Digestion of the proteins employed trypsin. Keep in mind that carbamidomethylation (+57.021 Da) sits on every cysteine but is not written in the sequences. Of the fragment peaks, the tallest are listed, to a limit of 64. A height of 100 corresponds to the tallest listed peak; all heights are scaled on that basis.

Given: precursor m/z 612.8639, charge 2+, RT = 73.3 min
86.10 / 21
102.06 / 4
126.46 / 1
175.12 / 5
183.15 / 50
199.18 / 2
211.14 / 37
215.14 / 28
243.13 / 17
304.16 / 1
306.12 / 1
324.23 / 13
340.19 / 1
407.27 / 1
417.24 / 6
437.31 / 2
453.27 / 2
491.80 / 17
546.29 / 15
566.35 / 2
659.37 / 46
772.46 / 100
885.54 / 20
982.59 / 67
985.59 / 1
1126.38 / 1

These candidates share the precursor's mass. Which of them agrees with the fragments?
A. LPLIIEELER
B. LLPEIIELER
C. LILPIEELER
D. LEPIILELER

LEPIILELER, listed as D. Matched b and y ions per candidate: 7 for A, 9 for B, 5 for C and 13 for D.

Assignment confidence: almost certain
Peak assignments: 86.10 (L/I immonium), 102.06 (E immonium), 175.12 (y1), 183.15 (int(PI-CO)), 211.14 (int(PI)), 215.14 (a2), 243.13 (b2), 304.16 (y2), 324.23 (int(PII)), 340.19 (b3), 417.24 (y3), 437.31 (int(PIIL)), 453.27 (b4), 491.80 (y8++), 546.29 (y4), 566.35 (b5), 659.37 (y5), 772.46 (y6), 885.54 (y7), 982.59 (y8)